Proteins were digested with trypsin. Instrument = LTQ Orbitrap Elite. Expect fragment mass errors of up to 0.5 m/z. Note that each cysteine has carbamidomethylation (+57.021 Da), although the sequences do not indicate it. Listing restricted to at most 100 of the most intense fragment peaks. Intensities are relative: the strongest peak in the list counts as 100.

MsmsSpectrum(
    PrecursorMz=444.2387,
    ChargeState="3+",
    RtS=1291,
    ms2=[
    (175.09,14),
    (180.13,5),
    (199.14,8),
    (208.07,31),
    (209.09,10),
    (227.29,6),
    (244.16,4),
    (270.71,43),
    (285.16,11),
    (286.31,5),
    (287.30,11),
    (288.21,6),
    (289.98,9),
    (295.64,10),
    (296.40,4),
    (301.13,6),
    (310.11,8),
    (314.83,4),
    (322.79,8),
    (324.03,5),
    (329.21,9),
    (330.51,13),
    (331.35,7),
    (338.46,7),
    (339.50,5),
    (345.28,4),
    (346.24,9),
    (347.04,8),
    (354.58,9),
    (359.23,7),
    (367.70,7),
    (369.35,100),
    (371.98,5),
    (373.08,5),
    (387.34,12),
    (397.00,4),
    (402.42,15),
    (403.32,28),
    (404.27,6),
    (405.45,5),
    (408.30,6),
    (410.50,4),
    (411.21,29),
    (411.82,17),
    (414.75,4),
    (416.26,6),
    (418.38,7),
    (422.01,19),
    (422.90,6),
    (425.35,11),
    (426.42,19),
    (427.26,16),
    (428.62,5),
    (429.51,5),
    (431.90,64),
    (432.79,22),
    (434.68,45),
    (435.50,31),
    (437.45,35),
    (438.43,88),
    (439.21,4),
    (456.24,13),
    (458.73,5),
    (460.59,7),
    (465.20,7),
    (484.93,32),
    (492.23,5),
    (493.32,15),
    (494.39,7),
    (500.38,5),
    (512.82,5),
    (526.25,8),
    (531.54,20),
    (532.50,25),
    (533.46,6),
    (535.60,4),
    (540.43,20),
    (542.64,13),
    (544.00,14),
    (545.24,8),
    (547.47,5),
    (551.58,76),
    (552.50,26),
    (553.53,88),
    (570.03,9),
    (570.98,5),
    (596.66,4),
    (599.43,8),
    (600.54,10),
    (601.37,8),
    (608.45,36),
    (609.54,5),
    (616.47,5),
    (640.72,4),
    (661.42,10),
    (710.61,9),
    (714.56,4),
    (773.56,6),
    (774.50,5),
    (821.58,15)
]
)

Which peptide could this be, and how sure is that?
1) QPHFPAIHIDR [high]

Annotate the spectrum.
175.09 y1, 270.71 y4++, 345.28 b3-H2O, 346.24 b3-NH3, 369.35 y9+++, 403.32 y3, 404.27 y3 13C, 411.21 y7++, 438.43 p-H2O+++, 484.93 y8++, 493.32 b4-NH3, 540.43 y4, 553.53 y9++, 821.58 y7

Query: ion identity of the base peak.
Peak at m/z 369.35, assigned y9+++: the last 9 residues (HFPAIHIDR), charge 3+.

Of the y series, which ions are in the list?
y1, y3, y4, y7, y8 and y9.

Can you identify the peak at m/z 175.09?
The signal at m/z 175.09 corresponds to y1, namely the last residue (R), charge 1+.